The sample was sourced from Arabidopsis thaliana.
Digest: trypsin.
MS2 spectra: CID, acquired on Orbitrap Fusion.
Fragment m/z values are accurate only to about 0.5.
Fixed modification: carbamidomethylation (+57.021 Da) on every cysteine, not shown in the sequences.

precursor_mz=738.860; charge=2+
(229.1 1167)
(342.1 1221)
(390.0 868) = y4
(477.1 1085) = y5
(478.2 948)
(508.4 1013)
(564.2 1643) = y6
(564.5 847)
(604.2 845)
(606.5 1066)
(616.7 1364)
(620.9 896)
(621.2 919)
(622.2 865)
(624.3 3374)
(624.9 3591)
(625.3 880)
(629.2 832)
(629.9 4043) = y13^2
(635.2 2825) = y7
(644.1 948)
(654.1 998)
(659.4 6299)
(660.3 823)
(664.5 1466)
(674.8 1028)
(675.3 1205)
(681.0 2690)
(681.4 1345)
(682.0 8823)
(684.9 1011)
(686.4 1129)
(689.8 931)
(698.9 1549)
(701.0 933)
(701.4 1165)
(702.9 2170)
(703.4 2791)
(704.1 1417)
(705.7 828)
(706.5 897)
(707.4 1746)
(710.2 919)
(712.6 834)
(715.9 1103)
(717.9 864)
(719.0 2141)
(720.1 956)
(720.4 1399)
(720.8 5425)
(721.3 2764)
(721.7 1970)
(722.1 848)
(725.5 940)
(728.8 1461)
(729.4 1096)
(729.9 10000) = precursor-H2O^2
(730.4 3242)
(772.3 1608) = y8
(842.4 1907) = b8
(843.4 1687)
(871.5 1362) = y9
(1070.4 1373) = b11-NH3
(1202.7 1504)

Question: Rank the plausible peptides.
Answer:
1. FATNGDVHASSGVSK | 0.99

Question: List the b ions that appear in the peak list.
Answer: b8.

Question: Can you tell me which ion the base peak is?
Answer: You are looking at precursor-H2O^2 at m/z 729.9, which corresponds to the whole peptide after loss of water.

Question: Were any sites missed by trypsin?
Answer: Zero.